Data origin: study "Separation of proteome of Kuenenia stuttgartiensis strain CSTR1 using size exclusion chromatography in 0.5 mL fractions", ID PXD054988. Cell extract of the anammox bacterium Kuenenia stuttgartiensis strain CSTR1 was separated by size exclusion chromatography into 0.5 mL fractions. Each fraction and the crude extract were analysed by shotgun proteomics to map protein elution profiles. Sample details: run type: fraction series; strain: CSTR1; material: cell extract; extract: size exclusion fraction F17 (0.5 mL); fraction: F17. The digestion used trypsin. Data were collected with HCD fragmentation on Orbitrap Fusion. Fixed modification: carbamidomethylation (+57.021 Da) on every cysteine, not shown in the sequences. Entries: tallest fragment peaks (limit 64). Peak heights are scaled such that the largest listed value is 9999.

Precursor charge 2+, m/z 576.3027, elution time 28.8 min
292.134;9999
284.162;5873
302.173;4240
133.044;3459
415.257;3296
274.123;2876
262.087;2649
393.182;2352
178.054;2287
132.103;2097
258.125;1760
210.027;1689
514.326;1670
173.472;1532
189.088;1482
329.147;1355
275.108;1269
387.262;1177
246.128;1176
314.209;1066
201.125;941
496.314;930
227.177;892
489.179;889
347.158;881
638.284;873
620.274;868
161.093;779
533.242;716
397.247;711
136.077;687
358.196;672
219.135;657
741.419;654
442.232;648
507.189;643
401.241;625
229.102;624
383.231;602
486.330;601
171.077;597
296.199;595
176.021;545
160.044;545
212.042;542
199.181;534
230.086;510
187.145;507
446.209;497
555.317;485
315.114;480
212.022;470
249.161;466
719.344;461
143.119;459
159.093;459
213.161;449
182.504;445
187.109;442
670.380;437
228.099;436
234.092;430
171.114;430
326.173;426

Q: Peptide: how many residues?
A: Residue count: 11.

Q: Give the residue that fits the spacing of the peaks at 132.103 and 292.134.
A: The two peaks differ by 160.031; this matches cysteine (C) with carbamidomethylation, residue mass 160.031.

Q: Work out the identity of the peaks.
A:
ion	m/z
y1	132.103
C(cam) immonium	133.044
a2	161.093
b2-H2O	171.077
int. VS	187.109
b2	189.088
int. LL-CO	199.181
int. SL	201.125
int. LV	213.161
int. LL	227.177
int. TC-CO	234.092
int. TC	262.087
y2-H2O	274.123
b3-H2O	284.162
y2	292.134
int. SLL-H2O	296.199
b3	302.173
int. SLL	314.209
int. SSAT	347.158
a4	387.262
y3	393.182
b4-H2O	397.247
b4	415.257
y4-H2O	446.209
a5	486.330
b5-H2O	496.314
b5	514.326
y5-H2O	533.242
y6-H2O	620.274
y6	638.284
b7-H2O	670.380
y7-H2O	719.344
b8-H2O	741.419

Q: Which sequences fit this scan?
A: TSLLVSSATCL [confident, 99%]

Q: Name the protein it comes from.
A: 3-oxoacyl-(Acyl-carrier-protein) synthase, KASII (KsCSTR_20960, A0A6G7GPN6, Kuenenia stuttgartiensis), residues 74 to 84.

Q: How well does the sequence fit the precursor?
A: Theoretical m/z = 576.3025, thus error = +0.4 ppm.